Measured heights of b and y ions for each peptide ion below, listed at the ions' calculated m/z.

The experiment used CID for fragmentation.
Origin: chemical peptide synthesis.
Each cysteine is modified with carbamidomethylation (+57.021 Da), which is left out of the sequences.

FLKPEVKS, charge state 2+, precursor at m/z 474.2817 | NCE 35
234.1448 21 y2
261.1598 36 b2
280.1579 4 y5++
308.1787 4 b5++
333.2133 65 y3
344.2054 26 y6++
357.7129 2 b6++
389.2547 11 b3
400.7475 11 y7++
421.7604 67 b7++
462.2558 19 y4
486.3075 2 b4
559.3086 79 y5
615.3501 85 b5
687.4036 80 y6
714.4185 100 b6
800.4876 7 y7
842.5134 8 b7

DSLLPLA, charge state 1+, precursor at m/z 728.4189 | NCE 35
300.1918 100 y3
316.1503 6 b3
413.2758 6 y4
429.2344 28 b4
526.3599 14 y5
613.3920 2 y6
639.3712 94 b6

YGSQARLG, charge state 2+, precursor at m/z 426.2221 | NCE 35
189.1234 15 y2
221.0921 60 b2
308.1241 40 b3
316.1797 35 y6++
332.1641 20 b6++
345.2245 60 y3
388.7061 75 b7++
416.2616 100 y4
436.1827 10 b4
507.2198 10 b5
544.3202 45 y5
631.3522 80 y6
663.3209 25 b6
688.3737 55 y7

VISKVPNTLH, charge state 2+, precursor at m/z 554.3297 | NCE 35
156.0768 3 y1
213.1598 9 b2
269.1608 6 y2
300.1918 6 b3
312.7076 3 b6++
370.2085 30 y3
404.7374 6 y7++
428.2867 18 b4
448.2534 61 y8++
484.2514 6 y4
504.7955 18 y9++
527.3552 58 b5
581.3042 100 y5
624.4079 15 b6
680.3726 39 y6
738.4509 6 b7
808.4676 6 y7
839.4985 3 b8
895.4996 58 y8
952.5826 45 b9

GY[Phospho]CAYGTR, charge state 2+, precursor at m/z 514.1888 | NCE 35
175.1190 8 y1
276.1666 8 y2
301.0584 32 b2
333.1881 100 y3
364.1632 4 y6++
461.0891 29 b3
485.6781 3 y7++
496.2514 68 y4
532.1262 21 b4
567.2885 35 y5
695.1895 52 b5
727.3192 52 y6
752.2109 7 b6
853.2586 6 b7

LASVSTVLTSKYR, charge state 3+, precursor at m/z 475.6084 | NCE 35
185.1284 6 b2
484.2822 1 y8++
527.7982 15 y9++
577.3324 3 y10++
620.8484 100 y11++
656.3670 9 y12++

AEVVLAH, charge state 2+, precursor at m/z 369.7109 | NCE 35
156.0768 10 y1
201.0870 58 b2
227.1139 4 y2
269.6710 5 y5++
300.1554 23 b3
334.1923 3 y6++
340.1979 11 y3
399.2238 7 b4
439.2664 40 y4
512.3079 4 b5
538.3348 100 y5
583.3450 2 b6

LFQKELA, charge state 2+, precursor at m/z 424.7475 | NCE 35
203.1390 3 y2
261.1598 43 b2
294.6712 2 y5++
332.1816 3 y3
368.2054 6 y6++
380.2236 27 b6++
389.2183 9 b3
460.2766 14 y4
517.3133 1 b4
588.3351 100 y5
646.3559 6 b5
735.4036 9 y6
759.4399 19 b6

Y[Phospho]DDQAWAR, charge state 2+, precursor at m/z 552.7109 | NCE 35
175.1190 21 y1
246.1561 100 y2
252.1399 1 y4++
316.1692 2 y5++
359.0639 32 b2
373.6826 17 y6++
431.1961 9 y7++
432.2354 93 y3
474.0908 12 b3
503.2725 83 y4
602.1494 24 b4
631.3311 24 y5
673.1865 64 b5
746.3580 44 y6
859.2658 80 b6
861.3849 19 y7
930.3029 23 b7

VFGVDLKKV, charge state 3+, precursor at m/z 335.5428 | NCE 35
244.1838 50 y4++
247.1441 13 b2
379.7422 100 y7++
444.2711 5 b8++
453.2764 53 y8++
518.2609 11 b5

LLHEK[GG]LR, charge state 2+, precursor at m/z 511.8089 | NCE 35
175.1190 4 y1
227.1754 2 b2
288.2030 8 y2
364.2343 10 b3
398.7249 100 y5++
424.7531 6 b6++
455.2669 20 y6++
493.2769 46 b4
530.3409 11 y3
659.3835 22 y4
735.4148 3 b5
796.4424 12 y5
848.4988 3 b6

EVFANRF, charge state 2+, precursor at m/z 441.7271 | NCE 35
166.0863 30 y1
229.1183 15 b2
254.1373 1 y4++
322.1874 36 y2
327.6715 100 y5++
359.1876 14 b6++
376.1867 10 b3
377.2057 8 y6++
436.2303 52 y3
507.2674 49 y4
654.3358 52 y5
717.3679 5 b6

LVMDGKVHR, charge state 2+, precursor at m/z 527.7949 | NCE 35
175.1190 7 y1
213.1598 15 b2
270.1743 6 y4++
298.6850 14 y5++
312.1779 10 y2
344.2002 2 b3
356.1985 5 y6++
411.2463 16 y3
421.7187 100 y7++
440.7391 3 b8++
459.2272 10 b4
471.2529 26 y8++
516.2487 6 b5
539.3412 4 y4
596.3627 37 y5
644.3436 5 b6
711.3896 26 y6
743.4120 6 b7
842.4301 54 y7
880.4709 13 b8
941.4985 1 y8